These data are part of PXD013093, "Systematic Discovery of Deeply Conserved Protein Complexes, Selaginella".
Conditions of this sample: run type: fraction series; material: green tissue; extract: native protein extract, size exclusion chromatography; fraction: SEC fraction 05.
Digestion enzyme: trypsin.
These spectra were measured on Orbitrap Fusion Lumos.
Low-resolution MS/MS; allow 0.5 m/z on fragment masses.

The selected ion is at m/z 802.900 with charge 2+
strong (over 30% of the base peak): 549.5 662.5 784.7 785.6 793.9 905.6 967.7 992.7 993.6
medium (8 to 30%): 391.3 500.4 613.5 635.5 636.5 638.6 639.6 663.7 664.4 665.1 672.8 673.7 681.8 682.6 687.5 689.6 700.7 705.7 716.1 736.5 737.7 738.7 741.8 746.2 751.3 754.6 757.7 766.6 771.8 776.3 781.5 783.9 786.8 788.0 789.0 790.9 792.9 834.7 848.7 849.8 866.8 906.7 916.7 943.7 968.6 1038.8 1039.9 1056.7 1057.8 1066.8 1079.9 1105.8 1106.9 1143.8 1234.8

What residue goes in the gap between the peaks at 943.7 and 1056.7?
Subtraction gives 113.0, which matches the residue mass of leucine or isoleucine (L/I) (113.1).

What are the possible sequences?
1) IEQEISGWLSAESR (0.99)

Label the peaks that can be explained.
992.7 → y9
793.9 → precursor-H2O 2+
905.6 → y8
662.5 → y6
549.5 → y5
993.6 → y9 M+1
943.7 → b8
1056.7 → b9
613.5 → b5
906.7 → y8 M+1
848.7 → y7
1105.8 → y10
849.8 → y7 M+1
500.4 → b4
1106.9 → y10 M+1
1057.8 → b9 M+1
1143.8 → b10
1234.8 → y11
757.7 → b7
391.3 → y3

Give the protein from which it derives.
Apple domain-containing protein (SELMODRAFT_430784, D8TAI2), residues 1237 to 1250; it is shared, with other genes numbering 1.

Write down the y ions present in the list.
y3, y5, y6, y7, y8, y9, y10 and y11.